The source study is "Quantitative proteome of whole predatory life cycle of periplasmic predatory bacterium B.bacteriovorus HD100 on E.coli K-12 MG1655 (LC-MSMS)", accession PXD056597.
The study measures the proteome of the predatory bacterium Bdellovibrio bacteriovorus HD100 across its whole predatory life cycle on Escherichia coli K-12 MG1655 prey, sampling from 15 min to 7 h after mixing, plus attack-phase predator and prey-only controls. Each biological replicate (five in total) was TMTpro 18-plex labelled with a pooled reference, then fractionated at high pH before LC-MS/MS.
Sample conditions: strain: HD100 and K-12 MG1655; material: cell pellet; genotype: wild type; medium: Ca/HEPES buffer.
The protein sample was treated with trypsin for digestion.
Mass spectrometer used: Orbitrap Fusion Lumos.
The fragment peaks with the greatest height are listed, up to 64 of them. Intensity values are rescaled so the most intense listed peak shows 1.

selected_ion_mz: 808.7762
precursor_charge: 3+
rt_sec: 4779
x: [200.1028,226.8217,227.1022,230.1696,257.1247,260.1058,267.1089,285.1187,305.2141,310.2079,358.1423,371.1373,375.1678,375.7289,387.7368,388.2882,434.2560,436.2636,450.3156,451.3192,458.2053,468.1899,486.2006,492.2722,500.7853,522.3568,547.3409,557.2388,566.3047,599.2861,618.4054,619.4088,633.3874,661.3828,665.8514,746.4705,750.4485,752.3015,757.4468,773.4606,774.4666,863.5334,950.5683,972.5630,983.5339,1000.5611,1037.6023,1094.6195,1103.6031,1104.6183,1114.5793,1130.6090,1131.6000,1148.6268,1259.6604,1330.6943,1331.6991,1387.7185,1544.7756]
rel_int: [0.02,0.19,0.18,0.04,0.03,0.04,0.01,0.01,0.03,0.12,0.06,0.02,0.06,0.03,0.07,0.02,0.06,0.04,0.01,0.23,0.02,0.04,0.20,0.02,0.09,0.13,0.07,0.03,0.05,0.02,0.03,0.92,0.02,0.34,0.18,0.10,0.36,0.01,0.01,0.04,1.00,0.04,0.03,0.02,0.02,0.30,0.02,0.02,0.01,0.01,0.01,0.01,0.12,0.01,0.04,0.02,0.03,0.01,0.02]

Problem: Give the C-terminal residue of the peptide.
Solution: K = lysine.

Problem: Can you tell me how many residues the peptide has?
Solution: It contains 17 residues.

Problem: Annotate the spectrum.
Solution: 451.32 [y1], 522.36 [y2], 619.41 [y3], 310.21 [y3++], 750.45 [y4], 375.73 [y4++], 863.53 [y5], 950.57 [y6], 1037.60 [y7], 1094.62 [y8], 434.26 [b1], 547.34 [b2], 661.38 [b3], 774.47 [b4], 1000.56 [b6], 1131.60 [b7], 1259.66 [b8], 1330.69 [b9], 1387.72 [b10], 1148.63 [y9-NH3], 757.45 [b4-NH3], 983.53 [b6-NH3], 1114.58 [b7-NH3], 633.39 [a3], 746.47 [a4], 972.56 [a6], 1103.60 [a7], 200.10 [internal QA], 227.10 [internal PE], 257.12 [internal QAG], 260.11 [internal MQ], 358.14 [internal PEM], 486.20 [internal PEMQ], 557.24 [internal PEMQA], 305.21 [whole tag], 1331.70 [b9 iso1]

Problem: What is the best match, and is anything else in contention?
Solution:
* [TMTpro]-EINLPEMQAGSSIMPAK[TMTpro], probability 0.99

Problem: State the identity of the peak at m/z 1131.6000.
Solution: m/z 1131.6000 is due to b7, that is, the first 7 residues (EINLPEM), charge 1+.

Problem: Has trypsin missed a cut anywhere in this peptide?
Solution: The peptide contains none.

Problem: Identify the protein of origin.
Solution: Aspartate ammonia-lyase (aspA, Q6MJC4), residues 315 to 331.